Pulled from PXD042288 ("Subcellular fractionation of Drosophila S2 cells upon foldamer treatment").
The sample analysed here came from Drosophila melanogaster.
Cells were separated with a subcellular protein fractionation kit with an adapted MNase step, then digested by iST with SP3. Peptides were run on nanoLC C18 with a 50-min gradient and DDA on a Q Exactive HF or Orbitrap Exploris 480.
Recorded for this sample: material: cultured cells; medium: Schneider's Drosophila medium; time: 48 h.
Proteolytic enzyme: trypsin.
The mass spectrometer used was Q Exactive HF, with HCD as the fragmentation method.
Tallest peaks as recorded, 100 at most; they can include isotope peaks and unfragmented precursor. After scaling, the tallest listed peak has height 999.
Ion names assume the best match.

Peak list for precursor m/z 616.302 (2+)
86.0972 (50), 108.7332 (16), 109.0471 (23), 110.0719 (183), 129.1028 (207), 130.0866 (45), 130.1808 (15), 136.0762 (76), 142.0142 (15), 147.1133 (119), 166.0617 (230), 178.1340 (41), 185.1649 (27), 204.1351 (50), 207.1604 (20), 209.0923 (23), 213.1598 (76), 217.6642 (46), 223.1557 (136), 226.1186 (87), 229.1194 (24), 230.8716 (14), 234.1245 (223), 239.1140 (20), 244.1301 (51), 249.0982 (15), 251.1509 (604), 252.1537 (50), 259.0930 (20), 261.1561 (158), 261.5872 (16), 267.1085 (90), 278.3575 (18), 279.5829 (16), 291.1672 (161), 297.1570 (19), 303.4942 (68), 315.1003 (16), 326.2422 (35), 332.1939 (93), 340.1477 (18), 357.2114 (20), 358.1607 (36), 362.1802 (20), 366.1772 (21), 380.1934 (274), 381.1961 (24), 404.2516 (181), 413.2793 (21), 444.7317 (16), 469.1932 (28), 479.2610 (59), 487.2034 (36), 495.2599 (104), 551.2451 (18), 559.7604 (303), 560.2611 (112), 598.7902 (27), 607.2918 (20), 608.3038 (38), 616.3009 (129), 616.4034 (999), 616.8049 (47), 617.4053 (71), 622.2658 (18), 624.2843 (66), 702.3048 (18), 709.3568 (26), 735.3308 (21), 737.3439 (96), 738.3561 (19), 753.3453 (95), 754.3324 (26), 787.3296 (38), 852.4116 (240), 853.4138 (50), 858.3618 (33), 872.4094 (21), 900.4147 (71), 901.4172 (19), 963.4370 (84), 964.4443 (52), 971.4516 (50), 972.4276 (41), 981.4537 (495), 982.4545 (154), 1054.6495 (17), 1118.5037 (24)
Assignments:
L/I immonium 86.0972
H immonium 110.0719
y1-H2O 129.1028
y1-NH3 130.0866
Y immonium 136.0762
y1 147.1133
a2 223.1557
internal-EV 229.1194
internal-HE-CO 239.1140
y2-NH3 244.1301
internal-HE-H2O 249.0982
b2 251.1509
b2 isotope 252.1537
internal-EE 259.0930
y2 261.1561
internal-HE 267.1085
y3 332.1939
internal-EVE 358.1607
b3-H2O 362.1802
internal-HEV 366.1772
b3 380.1934
b3 isotope 381.1961
b4 479.2610
internal-EVEE 487.2034
y4 495.2599
y9-NH3^2+ 551.2451
y9^2+ 559.7604
y9^2+ isotope 560.2611
p-H2O^2+ 607.2918
b5 608.3038
p^2+ 616.3009
p^2+ isotope 616.8049
a6 709.3568
y6-H2O 735.3308
b6 737.3439
y6 753.3453
y7 852.4116
y7 isotope 853.4138
b7 900.4147
b7 isotope 901.4172
y8-H2O 963.4370
y8-H2O isotope 964.4443
b8 971.4516
y8 981.4537
y8 isotope 982.4545
y9 1118.5037
Match: LHEVEEYANK (almost certain, 99%)
Molecular formula: C54H82N14O19; Calculated mass: 1230.5881 Da; Bonds covered: 9 of 9; Observed mass: 1230.589 Da; Order not shown by the fragments: none